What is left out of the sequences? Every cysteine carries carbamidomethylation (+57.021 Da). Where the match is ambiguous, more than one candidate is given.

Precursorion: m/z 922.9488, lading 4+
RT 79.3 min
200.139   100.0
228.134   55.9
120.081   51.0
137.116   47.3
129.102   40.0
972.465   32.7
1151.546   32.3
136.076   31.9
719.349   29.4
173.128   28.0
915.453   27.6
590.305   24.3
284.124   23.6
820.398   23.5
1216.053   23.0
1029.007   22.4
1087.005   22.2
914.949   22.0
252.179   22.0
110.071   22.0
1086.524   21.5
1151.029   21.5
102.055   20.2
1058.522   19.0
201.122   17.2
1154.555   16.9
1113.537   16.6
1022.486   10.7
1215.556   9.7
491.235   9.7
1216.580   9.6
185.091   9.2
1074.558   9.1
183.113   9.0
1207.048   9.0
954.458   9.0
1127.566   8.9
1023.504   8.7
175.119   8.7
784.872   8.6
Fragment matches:
175.12,y1
491.24,y4
590.31,y5
719.35,y6
820.40,y7
1022.49,y9
784.87,y13^2+
914.95,y15^2+
972.47,y16^2+
1029.01,y17^2+
1086.52,y18^2+
1151.03,y19^2+
1215.56,y20^2+
228.13,b2
1151.55,y10-18
1207.05,y20-17^2+
1127.57,b11-18
200.14,a2
173.13,internal LS-28
183.11,internal LS-18
201.12,internal LS
102.06,imm E
120.08,imm F
915.45,y15^2+ M+1
1216.05,y20^2+ M+1
Candidates:
- NLSTATKNLDSLEEDLDFLRDQFTTTEVNMAR via the M+1 peak (strong)
PTMs: none | Intensity explained: 67% | Cleavages seen: 14 of 31 | Protein match: Prefoldin subunit 3 (VBP1, P61758) | Protein's organism: Homo sapiens | Order taken from the database: N1-L2, S3-L12, F18-L19, R20-F23, N29-A31

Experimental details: The sample was taken from Homo sapiens. Enzymatic digestion was performed using trypsin. Fragmentation method: HCD.